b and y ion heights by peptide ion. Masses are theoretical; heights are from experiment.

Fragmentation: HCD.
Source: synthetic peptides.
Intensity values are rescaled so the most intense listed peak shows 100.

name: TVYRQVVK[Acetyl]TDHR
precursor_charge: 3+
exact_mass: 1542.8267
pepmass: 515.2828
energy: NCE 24
m_z: [156.5926, 175.1190, 201.1234, 264.6299, 312.1779, 324.6768, 349.6826, 374.2110, 399.2169, 423.7452, 427.2048, 508.7980, 528.2525, 590.8309, 648.3464, 672.3625, 685.3647, 698.3580, 721.8968, 747.4148, 797.4265, 846.4832, 1016.5887]
i: [3.0, 2.0, 15.0, 2.0, 17.0, 3.0, 7.0, 6.0, 3.0, 1.0, 4.0, 4.0, 18.0, 5.0, 6.0, 100.0, 2.0, 21.0, 4.0, 12.0, 7.0, 8.0, 1.0]
ion: ["y2 2+", "y1", "b2", "y4 2+", "y2", "b5 2+", "y5 2+", "b6 2+", "y6 2+", "b7 2+", "y3", "b8 2+", "y4", "y9 2+", "b5", "y10 2+", "b11 2+", "y5", "y11 2+", "b6", "y6", "b7", "b8"]

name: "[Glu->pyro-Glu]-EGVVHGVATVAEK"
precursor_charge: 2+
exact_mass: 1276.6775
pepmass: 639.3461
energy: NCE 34
m_z: [147.1128, 268.1292, 276.1554, 330.6768, 347.1925, 366.1954, 367.1976, 416.7192, 446.2609, 456.2509, 501.7720, 504.2565, 505.7851, 547.3086, 555.3193, 561.2780, 618.3457, 660.3464, 717.4141, 731.3835, 774.4356, 832.4312, 911.4945, 931.4996, 1002.5367, 1010.5629, 1131.5793]
i: [56.0, 6.0, 34.0, 2.0, 50.0, 2.0, 3.0, 6.0, 13.0, 100.0, 1.0, 54.0, 11.0, 19.0, 1.0, 41.0, 26.0, 44.0, 12.0, 37.0, 87.0, 32.0, 36.0, 21.0, 28.0, 1.0, 15.0]
ion: ["y1", "b3", "y2", "b7 2+", "y3", "b8 2+", "b4", "b9 2+", "y4", "y9 2+", "b11 2+", "b5", "y10 2+", "y5", "y11 2+", "b6", "y6", "b7", "y7", "b8", "y8", "b9", "y9", "b10", "b11", "y10", "b12"]

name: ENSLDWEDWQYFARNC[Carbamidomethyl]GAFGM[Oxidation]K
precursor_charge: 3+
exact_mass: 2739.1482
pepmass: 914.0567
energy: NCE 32
m_z: [147.1128, 244.0928, 294.1482, 331.1248, 351.1697, 498.2381, 559.2358, 626.2966, 637.7921, 719.3237, 783.3530, 876.3927, 933.9061, 998.4274, 1091.4672, 1127.5084, 1148.9806, 1205.5226, 1274.5769, 1437.6403]
i: [72.7, 100.0, 50.0, 95.5, 86.4, 56.8, 27.3, 22.7, 27.3, 43.2, 43.2, 63.6, 56.8, 61.4, 97.7, 29.5, 75.0, 18.2, 50.0, 38.6]
ion: ["y1", "b2", "y2", "b3", "y3", "y4", "b5", "y6", "y11 2+", "y12 2+", "y13 2+", "y14 2+", "y15 2+", "y16 2+", "y17 2+", "y10", "y18 2+", "y19 2+", "y11", "y12"]

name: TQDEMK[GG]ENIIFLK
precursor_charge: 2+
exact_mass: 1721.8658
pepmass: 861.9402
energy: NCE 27
m_z: [147.1128, 230.1135, 260.1969, 345.1405, 407.2653, 474.1831, 520.3494, 605.2236, 625.3523, 633.4334, 788.8875, 811.4163, 847.3615, 876.5189, 976.4041, 1090.4470, 1118.6569, 1203.5310, 1249.6973, 1316.6151, 1378.7399, 1463.6835, 1493.7668, 1576.7676]
i: [28.0, 57.0, 38.0, 23.0, 100.0, 32.0, 43.0, 11.0, 10.0, 9.0, 6.0, 7.0, 17.0, 65.0, 10.0, 7.0, 54.0, 24.0, 42.0, 25.0, 35.0, 11.0, 68.0, 7.0]
ion: ["y1", "b2", "y2", "b3", "y3", "b4", "y4", "b5", "y9 2+", "y5", "b12 2+", "y12 2+", "b6", "y7", "b7", "b8", "y8", "b9", "y9", "b10", "y10", "b11", "y11", "b12"]

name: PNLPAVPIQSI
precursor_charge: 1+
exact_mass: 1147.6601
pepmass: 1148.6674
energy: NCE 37
m_z: [132.1019, 212.1030, 325.1870, 347.1925, 422.2398, 493.2769, 557.3293, 592.3453]
i: [5.0, 100.0, 61.0, 7.0, 9.0, 19.0, 11.0, 6.0]
ion: ["y1", "b2", "b3", "y3", "b4", "b5", "y5", "b6"]

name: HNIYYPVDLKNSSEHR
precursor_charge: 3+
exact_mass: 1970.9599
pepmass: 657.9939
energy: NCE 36
m_z: [175.1190, 252.1091, 312.1779, 365.1932, 429.2148, 485.7569, 528.2525, 592.8046, 615.2845, 641.3309, 691.3198, 722.8646, 729.3275, 857.4224, 970.5065, 1002.4680, 1085.5334, 1184.6018, 1281.6545]
i: [40.0, 60.0, 20.0, 28.0, 5.0, 4.0, 50.0, 3.0, 32.0, 34.0, 51.0, 5.0, 100.0, 39.0, 25.0, 14.0, 27.0, 6.0, 27.0]
ion: ["y1", "b2", "y2", "b3", "y7 2+", "y8 2+", "y4", "y10 2+", "y5", "y11 2+", "b5", "y12 2+", "y6", "y7", "y8", "b8", "y9", "y10", "y11"]

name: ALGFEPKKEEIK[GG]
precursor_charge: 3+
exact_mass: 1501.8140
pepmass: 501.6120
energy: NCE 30
m_z: [185.1284, 242.1499, 261.1557, 374.2398, 444.7611, 493.2875, 557.8088, 631.3430, 659.8537, 716.3958, 760.4199, 985.5677]
i: [22.0, 4.0, 25.0, 5.0, 3.0, 22.0, 2.0, 100.0, 95.0, 12.0, 2.0, 16.0]
ion: ["b2", "b3", "y1", "y2", "y6 2+", "y7 2+", "y8 2+", "y9 2+", "y10 2+", "y11 2+", "y5", "y7"]

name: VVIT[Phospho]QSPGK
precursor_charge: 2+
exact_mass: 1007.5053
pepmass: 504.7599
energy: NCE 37
m_z: [147.1128, 199.1441, 204.1343, 301.1870, 388.2191, 516.2776, 697.2916, 810.3757, 909.4442]
i: [24.0, 50.0, 13.0, 100.0, 41.0, 11.0, 7.0, 5.0, 3.0]
ion: ["y1", "b2", "y2", "y3", "y4", "y5", "y6", "y7", "y8"]

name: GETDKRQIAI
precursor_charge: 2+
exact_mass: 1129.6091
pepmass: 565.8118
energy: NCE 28
m_z: [132.1019, 187.0713, 203.1390, 288.1190, 364.7425, 403.1460, 408.2039, 422.2560, 464.7460, 472.7798, 500.2645, 537.3011, 600.3828, 687.3420, 728.4777, 815.4006, 843.5047, 928.4847, 944.5524, 999.5218]
i: [8.0, 48.0, 18.0, 10.0, 22.0, 11.0, 19.0, 8.0, 61.0, 64.0, 100.0, 11.0, 19.0, 5.0, 30.0, 9.0, 18.0, 17.0, 23.0, 7.0]
ion: ["y1", "b2", "y2", "b3", "y6 2+", "b4", "b7 2+", "y7 2+", "b8 2+", "y8 2+", "b9 2+", "y9 2+", "y5", "b6", "y6", "b7", "y7", "b8", "y8", "b9"]

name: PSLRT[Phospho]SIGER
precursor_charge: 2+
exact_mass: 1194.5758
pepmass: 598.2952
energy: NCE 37
m_z: [175.1190, 185.0921, 298.1761, 361.1830, 454.2773, 474.2671, 506.2528, 561.2991, 835.4073, 1021.4714]
i: [100.0, 23.0, 6.0, 35.0, 24.0, 11.0, 13.0, 50.0, 6.0, 7.0]
ion: ["y1", "b2", "b3", "y3", "b4", "y4", "y8 2+", "y5", "b7", "b9"]

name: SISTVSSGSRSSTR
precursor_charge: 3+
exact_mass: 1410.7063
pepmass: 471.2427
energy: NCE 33
m_z: [175.1190, 201.1234, 288.1554, 419.2123, 462.7283, 512.2625, 562.7864, 606.3024]
i: [3.0, 8.0, 1.0, 3.0, 12.0, 8.0, 11.0, 100.0]
ion: ["y1", "b2", "b3", "y8 2+", "y9 2+", "y10 2+", "y11 2+", "y12 2+"]

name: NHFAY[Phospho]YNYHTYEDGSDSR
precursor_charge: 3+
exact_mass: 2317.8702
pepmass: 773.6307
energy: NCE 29
m_z: [175.1190, 252.1091, 262.1510, 399.1775, 464.2100, 470.2146, 521.2314, 583.7391, 636.2584, 645.7401, 665.2708, 696.2639, 713.2443, 722.2922, 765.3010, 803.8239, 842.3168, 876.3076, 899.8303, 925.3387, 928.3643, 960.8572, 990.3506, 1029.4120, 1034.3915, 1153.4139, 1166.4708, 1329.5342]
i: [2.0, 100.0, 87.0, 29.0, 1.0, 6.0, 30.0, 17.0, 16.0, 12.0, 5.0, 12.0, 7.0, 2.0, 18.0, 8.0, 2.0, 4.0, 4.0, 14.0, 39.0, 50.0, 8.0, 61.0, 78.0, 14.0, 15.0, 5.0]
ion: ["y1", "b2", "y2", "b3", "y4", "b4", "y5", "y10 2+", "y6", "b9 2+", "y11 2+", "b10 2+", "b5", "y12 2+", "y7", "y13 2+", "b12 2+", "b6", "b13 2+", "y14 2+", "y8", "y15 2+", "b7", "y9", "y16 2+", "b8", "y10", "y11"]

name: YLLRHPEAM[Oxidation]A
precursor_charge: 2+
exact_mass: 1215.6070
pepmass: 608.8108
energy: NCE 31
m_z: [237.0903, 277.1547, 308.1275, 455.2507, 490.7693, 534.2228, 546.3398, 564.2869, 683.3987, 909.4941, 940.4669, 980.5312]
i: [28.0, 20.0, 16.0, 69.0, 100.0, 25.0, 52.0, 56.0, 99.0, 44.0, 22.0, 32.0]
ion: ["y2", "b2", "y3", "b7 2+", "b8 2+", "y5", "b4", "b9 2+", "b5", "b7", "y8", "b8"]

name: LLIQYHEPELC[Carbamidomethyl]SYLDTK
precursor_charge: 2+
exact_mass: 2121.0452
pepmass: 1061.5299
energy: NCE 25
m_z: [147.1128, 227.1754, 248.1605, 340.2595, 363.1874, 468.3181, 476.2715, 631.3813, 639.3348, 726.3668, 742.3661, 746.3428, 768.4403, 827.8745, 880.4398, 886.3975, 891.9038, 897.4828, 937.9533, 948.4459, 988.4771, 999.4816, 1004.9879, 1123.5782, 1225.5769, 1236.6624, 1354.6195, 1396.6930, 1483.7250, 1491.6785, 1646.7883, 1654.7417, 1759.8723, 1782.8003, 1874.8993, 1975.9470]
i: [7.0, 23.0, 90.0, 8.0, 24.0, 16.0, 16.0, 15.0, 9.0, 12.0, 3.0, 8.0, 30.0, 15.0, 4.0, 14.0, 29.0, 92.0, 7.0, 37.0, 7.0, 10.0, 4.0, 7.0, 100.0, 9.0, 29.0, 4.0, 3.0, 41.0, 9.0, 24.0, 8.0, 3.0, 36.0, 3.0]
ion: ["y1", "b2", "y2", "b3", "y3", "b4", "y4", "b5", "y5", "y6", "b12 2+", "y12 2+", "b6", "y13 2+", "b14 2+", "y7", "y14 2+", "b7", "b15 2+", "y15 2+", "b16 2+", "y8", "y16 2+", "b9", "y10", "b10", "y11", "b11", "b12", "y12", "b13", "y13", "b14", "y14", "b15", "b16"]